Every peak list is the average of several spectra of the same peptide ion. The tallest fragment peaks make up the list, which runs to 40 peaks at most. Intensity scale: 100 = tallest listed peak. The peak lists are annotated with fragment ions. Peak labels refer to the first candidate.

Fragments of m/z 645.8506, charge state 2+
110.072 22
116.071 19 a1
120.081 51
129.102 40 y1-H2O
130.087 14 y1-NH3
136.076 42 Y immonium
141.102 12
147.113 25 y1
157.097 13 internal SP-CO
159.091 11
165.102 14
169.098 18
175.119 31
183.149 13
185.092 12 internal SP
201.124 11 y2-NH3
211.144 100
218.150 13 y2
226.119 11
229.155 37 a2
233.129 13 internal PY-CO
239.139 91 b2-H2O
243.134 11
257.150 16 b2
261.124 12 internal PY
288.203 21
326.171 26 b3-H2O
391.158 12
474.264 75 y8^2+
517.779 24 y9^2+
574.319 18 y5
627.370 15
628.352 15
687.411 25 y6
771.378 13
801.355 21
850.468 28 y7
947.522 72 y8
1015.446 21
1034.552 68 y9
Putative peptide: [Acetyl]-TLSPYLQEVAK
Posterior probability: 99%
Modifications: acetylation on the N-terminus | Elemental formula: C59H95N13O19 | Cleavages seen: 7 of 10 | Protein: Peptide chain release factor RF3 (prfC, P0A7I4) | Organism: Escherichia coli

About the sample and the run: Sampled organism(s): Escherichia coli. Ion dissociation was performed by HCD.